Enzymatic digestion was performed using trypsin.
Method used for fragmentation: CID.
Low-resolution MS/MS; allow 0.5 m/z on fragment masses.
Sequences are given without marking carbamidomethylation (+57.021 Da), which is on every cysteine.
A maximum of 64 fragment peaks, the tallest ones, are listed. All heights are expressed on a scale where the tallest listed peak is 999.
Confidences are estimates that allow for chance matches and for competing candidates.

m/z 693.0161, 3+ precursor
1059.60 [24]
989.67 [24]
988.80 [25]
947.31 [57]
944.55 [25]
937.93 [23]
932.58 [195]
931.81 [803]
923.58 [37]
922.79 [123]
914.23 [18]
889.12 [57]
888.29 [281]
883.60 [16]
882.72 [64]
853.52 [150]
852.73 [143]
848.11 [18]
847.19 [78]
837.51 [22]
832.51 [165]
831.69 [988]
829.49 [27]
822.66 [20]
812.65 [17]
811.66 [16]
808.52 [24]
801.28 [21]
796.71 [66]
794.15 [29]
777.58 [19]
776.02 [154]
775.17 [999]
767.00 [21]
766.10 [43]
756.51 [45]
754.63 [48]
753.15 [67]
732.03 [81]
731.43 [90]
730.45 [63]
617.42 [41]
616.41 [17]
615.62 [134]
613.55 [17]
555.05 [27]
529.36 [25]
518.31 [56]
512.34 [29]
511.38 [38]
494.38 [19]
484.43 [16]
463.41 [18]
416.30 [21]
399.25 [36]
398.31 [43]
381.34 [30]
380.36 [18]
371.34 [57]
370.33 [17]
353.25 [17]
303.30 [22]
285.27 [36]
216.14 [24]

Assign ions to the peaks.
216.14 (b2); 303.30 (b3); 381.34 (y3); 416.30 (b4); 518.31 (y4); 529.36 (b5); 617.42 (y5); 730.45 (y6); 775.17 (y14(2+)); 829.49 (y7); 831.69 (y15(2+)); 888.29 (y16(2+)); 922.79 (y17-H2O(2+) or y17-NH3(2+)); 931.81 (y17(2+)); 944.55 (y8); 1059.60 (y9)

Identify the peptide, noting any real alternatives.
#1 TNSLISVDGMDDVLVHYAK (almost certain, 99%)